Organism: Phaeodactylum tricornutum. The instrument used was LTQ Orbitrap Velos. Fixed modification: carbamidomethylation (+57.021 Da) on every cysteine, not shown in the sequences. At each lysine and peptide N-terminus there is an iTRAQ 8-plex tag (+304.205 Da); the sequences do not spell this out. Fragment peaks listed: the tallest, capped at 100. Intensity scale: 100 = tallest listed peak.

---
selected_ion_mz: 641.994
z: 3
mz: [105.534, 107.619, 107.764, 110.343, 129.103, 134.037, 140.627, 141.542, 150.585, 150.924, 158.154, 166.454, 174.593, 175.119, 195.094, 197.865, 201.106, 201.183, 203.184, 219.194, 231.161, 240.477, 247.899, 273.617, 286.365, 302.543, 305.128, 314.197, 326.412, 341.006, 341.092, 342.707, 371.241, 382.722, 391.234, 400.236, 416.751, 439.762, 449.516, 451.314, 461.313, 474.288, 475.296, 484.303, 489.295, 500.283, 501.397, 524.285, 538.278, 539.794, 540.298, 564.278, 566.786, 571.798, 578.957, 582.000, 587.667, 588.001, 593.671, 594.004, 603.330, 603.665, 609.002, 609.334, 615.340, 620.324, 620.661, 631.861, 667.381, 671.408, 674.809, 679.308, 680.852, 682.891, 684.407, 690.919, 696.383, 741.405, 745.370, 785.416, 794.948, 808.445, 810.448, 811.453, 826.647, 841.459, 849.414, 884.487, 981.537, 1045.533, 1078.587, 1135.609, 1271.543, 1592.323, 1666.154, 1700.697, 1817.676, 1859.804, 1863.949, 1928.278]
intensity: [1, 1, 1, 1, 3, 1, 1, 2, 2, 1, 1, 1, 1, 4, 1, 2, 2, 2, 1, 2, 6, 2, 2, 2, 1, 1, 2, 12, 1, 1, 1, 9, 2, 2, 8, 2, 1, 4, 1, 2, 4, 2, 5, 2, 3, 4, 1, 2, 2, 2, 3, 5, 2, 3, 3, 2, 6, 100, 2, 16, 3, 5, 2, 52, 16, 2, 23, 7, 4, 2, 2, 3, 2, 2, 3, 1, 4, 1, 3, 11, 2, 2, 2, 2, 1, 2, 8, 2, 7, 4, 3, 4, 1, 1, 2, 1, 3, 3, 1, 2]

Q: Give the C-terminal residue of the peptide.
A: Arginine, i.e. R.

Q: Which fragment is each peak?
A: y1 at 175.119 | b1++ at 231.161 | y2-NH3 at 305.128 | b3-H3PO4++ at 314.197 | b4-H3PO4++ at 342.707 | y3-CH4SO at 371.241 | b5-H3PO4++ at 391.234 | b6-H3PO4++ at 439.762 | b1 at 461.313 | b7-H3PO4++ at 489.295 | y4-CH4SO at 500.283 | b7++ at 538.278 | y10-CH4SO++ at 539.794 | y10-CH4SO++ isotope at 540.298 | y4 at 564.278 | y10++ at 571.798 | precursor-H3PO4+++ at 609.334 | precursor-CH4SO+++ at 620.661 | b10-H3PO4++ at 631.861 | y12-H2O++ at 674.809 | y5 at 679.308 | b10++ at 680.852 | b4-H3PO4 at 684.407 | b11-H3PO4++ at 696.383 | b11++ at 745.370 | y7-CH4SO at 785.416 | y7 at 849.414 | y8-CH4SO at 884.487 | y9-CH4SO at 981.537 | y9 at 1045.533 | y10-CH4SO at 1078.587 | y11-CH4SO at 1135.609

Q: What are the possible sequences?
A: RPS[Phospho]GPPVGIDELM[Oxidation]R
Chance of being right: 99%

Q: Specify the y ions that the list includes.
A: y1, y4, y5, y7, y9 and y10.

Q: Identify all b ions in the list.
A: b1, b7, b10 and b11.

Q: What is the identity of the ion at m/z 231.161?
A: The signal at m/z 231.161 corresponds to b1++, namely the first residue (R), charge 2+.